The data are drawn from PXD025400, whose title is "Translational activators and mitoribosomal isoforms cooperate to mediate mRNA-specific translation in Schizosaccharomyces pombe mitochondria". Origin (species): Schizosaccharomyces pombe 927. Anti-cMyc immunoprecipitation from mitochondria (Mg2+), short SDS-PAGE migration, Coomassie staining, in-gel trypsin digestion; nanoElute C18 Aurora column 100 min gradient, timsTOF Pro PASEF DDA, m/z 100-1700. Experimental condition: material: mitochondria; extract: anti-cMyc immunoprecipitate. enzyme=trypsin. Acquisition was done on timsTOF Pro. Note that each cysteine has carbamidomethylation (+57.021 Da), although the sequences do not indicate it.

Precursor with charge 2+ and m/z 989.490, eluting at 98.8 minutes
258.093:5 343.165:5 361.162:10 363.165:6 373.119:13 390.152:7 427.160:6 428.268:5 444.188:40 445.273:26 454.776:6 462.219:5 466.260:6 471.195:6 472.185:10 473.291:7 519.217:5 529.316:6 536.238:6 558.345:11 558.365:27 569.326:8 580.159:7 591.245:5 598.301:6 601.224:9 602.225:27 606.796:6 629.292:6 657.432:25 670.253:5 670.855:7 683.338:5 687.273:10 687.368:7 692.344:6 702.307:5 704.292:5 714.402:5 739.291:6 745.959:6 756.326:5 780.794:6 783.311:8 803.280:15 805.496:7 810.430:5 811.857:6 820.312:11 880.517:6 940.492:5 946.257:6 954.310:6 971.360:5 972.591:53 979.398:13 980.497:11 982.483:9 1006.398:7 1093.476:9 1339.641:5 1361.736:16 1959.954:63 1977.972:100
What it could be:
* QM[Oxidation]NVESDWPAFVIANLK (prob. 0.90)
Formula: C89H136N22O27S | Explained intensity: 43% | Backbone bonds with an ion: 5 of 16 | From protein: Putative protein disulfide-isomerase C1F5.02 (SPAC1F5.02, Q10057) | Measured neutral mass: 1976.965 Da | Order not shown by the fragments: Q1-D7, P9-F11, A14-K17
Fragment matches: 445.273: y4; 558.365: y5; 657.432: y6; 972.591: y9; 820.312: b7; 1006.398: b8; 258.093: b2-H2O; 373.119: b3-NH3; 472.185: b4-NH3; 601.224: b5-NH3; 687.273: b6-H2O; 803.280: b7-NH3; 980.497: precursor-H2O^2+; 1977.972: precursor; 343.165: internal NVE